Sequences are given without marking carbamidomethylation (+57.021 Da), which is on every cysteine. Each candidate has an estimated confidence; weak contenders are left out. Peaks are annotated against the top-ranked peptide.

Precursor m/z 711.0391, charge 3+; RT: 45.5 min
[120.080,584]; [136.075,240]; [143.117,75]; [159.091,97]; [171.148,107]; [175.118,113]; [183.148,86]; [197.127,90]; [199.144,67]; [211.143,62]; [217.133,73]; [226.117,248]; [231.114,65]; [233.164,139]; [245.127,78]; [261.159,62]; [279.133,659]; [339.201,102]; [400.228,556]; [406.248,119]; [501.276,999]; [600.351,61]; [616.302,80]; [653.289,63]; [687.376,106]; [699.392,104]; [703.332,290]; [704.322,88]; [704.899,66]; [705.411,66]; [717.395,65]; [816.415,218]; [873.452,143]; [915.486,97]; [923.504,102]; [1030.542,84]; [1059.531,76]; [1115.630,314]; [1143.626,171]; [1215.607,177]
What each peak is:
imm. F: 120.08
imm. Y: 136.08
y1+: 175.12
int PQ: 226.12
a2+: 233.16
b2+: 261.16
y4+: 501.28
y5+: 616.30
y6+: 703.33
y7+: 816.42
y8+: 915.49
b8+: 923.50
b10+: 1215.61
Putative IDs: {"LFNLVHQAYEVLSDPQTR with an M+1 precursor": "very likely"}
Modifications: none | Theoretical neutral mass: 2129.0906 Da | Bond coverage: 8 of 17 | Order not fixed by the main ion series: L1-F2, N3-A8, Y9-E10, P15-T17

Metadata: This one is from Homo sapiens. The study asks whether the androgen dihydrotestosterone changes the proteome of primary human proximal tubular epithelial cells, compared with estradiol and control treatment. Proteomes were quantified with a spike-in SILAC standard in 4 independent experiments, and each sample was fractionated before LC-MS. MS2 fragmentation method: HCD.